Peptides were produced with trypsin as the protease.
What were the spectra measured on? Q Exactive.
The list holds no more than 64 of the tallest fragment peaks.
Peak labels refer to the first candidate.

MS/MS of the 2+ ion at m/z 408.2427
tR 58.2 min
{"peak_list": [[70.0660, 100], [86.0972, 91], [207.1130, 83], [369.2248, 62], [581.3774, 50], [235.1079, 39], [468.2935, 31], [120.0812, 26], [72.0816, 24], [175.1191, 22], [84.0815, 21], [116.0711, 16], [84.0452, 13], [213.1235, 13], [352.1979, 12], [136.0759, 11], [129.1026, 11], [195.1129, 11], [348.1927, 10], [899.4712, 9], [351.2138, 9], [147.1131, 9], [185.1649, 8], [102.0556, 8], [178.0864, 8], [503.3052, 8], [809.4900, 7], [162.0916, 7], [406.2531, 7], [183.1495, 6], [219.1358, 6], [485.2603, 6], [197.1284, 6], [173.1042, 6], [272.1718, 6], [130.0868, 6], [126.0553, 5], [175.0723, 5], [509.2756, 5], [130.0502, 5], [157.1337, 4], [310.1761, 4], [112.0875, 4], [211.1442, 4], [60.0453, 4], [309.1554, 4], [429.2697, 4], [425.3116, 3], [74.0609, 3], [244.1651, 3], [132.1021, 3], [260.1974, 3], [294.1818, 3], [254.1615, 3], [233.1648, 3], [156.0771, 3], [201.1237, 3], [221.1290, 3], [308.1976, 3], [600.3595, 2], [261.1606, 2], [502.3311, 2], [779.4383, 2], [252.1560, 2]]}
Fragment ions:
60.0453: a1
70.0660: P immonium
72.0816: V immonium
86.0972: L/I immonium
112.0875: R-NH3 immonium
120.0812: F immonium
175.1191: y1
195.1129: int. PP
197.1284: int. VP
207.1130: a2
233.1648: int. FL-CO
235.1079: b2
254.1615: y2-H2O
261.1606: int. FL
272.1718: y2
294.1818: int. VPP
348.1927: b3
351.2138: y3-H2O
352.1979: y3-NH3
369.2248: y3
468.2935: y4
581.3774: y5
Ranked matches:
#1 SFLVPPR	98%
Modifications: none; Precursor error: +0.9 ppm; Share of listed intensity explained: 70%; Bond coverage: 5 of 6; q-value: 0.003; Precursor neutral mass: 814.471 Da; Cleavage: one end was not made by the enzyme